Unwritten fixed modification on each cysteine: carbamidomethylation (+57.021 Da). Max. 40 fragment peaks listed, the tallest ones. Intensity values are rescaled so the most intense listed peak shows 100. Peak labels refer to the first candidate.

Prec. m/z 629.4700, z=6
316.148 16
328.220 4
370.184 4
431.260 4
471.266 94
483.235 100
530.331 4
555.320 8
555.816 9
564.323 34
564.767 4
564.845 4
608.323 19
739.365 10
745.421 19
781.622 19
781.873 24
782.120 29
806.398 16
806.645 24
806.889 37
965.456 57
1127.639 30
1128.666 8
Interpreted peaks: 316.148 = int(SDL), 370.184 = y6++, 471.266 = y4+, 483.235 = y8++, 564.767 = y9++, 608.323 = y5+, 739.365 = y6+, 806.398 = y14++, 965.456 = y8+
Likeliest peptide: YASDLVEFIREETADHFHLEVAAYPEMHPQAR, tentative
Precursor neutral mass: 3770.776 Da

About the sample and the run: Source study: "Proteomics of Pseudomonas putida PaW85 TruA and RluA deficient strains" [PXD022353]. Sample organism: Pseudomonas putida KT2440. Conditions of this sample: strain: PaW85 (KT2440 isogenic); material: whole cells; genotype: truA deletion; medium: M9 glucose + casamino acids; time: mid-log phase. Proteins were digested with trypsin. Instrument of acquisition: LTQ Orbitrap XL.